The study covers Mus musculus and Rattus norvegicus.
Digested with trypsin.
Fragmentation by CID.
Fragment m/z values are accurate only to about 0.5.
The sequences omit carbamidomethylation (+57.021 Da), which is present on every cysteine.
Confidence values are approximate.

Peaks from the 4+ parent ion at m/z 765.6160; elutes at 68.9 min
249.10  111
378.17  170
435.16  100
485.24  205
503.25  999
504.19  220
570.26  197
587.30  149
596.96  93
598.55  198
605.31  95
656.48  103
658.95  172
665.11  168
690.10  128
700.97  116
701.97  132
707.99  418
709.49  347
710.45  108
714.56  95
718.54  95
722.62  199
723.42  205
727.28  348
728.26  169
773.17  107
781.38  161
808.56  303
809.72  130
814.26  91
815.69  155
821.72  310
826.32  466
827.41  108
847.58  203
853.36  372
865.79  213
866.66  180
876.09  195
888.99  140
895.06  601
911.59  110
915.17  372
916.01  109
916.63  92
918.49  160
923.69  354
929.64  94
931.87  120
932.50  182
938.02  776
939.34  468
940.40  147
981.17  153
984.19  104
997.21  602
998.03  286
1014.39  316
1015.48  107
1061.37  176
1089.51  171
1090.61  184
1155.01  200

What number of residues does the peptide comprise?
Length: 27 residues.

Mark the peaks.
503.25 is y5, 781.38 is y7, 918.49 is y8, 1089.51 is y10, 709.49 is y13^2+, 808.56 is y15^2+, 865.79 is y16^2+, 923.69 is y17^2+, 997.21 is y18^2+, 707.99 is y19^3+, 876.09 is y23^3+, 895.06 is y24^3+, 938.02 is y25^3+, 249.10 is b2, 378.17 is b3, 435.16 is b4, 727.28 is b6, 826.32 is b7, 939.34 is b8, 929.64 is b16^2+, 1014.39 is b18^2+, 853.36 is b22^3+, 485.24 is y5-H2O, 570.26 is a5, 821.72 is y22^3+ or b14^2+, 504.19 is y5 isotope, 728.26 is b6 isotope, 827.41 is b7 isotope, 940.40 is b8 isotope

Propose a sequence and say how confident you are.
[-17.0265]-QHEGYEVLKFDDVVTNLGNHYDPTTGK
Match probability: 0.99

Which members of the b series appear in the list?
b2, b3, b4, b6, b7, b8, b16, b18 and b22.

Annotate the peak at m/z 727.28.
m/z 727.28 corresponds to b6, i.e. the first 6 residues (QHEGYE), charge 1+.

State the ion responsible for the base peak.
The peak at m/z 503.25 is y5: the last 5 residues (PTTGK), charge 1+.